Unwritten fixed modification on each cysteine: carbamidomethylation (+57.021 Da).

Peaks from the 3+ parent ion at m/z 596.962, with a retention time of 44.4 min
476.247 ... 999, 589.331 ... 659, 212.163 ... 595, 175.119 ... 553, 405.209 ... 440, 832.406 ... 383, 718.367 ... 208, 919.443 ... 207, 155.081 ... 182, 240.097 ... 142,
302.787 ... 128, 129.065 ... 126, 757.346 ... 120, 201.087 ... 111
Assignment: ATQQAEQLSNELATER (prob. 99%)
Molecular formula: C72H121N23O30
Calculated mass: 1787.8650 Da
Matched intensity: 80%
Bonds covered: 8 of 15
Source protein: Myosin-11 (MYH11, P35749)
Location: 1762-1777
Measured neutral mass: 1787.864 Da
Explained peaks: 155.081 -> b2-H2O | 175.119 -> y1 | 201.087 -> int(AE) | 405.209 -> y3 | 476.247 -> y4 | 589.331 -> y5 | 718.367 -> y6 | 757.346 -> b7 | 832.406 -> y7 | 919.443 -> y8

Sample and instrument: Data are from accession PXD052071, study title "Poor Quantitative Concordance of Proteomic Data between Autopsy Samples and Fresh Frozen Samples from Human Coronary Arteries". Material from Homo sapiens was analysed. Conditions of this sample: material: left anterior descending coronary artery, distal segment. The digest was prepared with trypsin. Mass spectrometer: Q Exactive HF. Fragmentation method: HCD.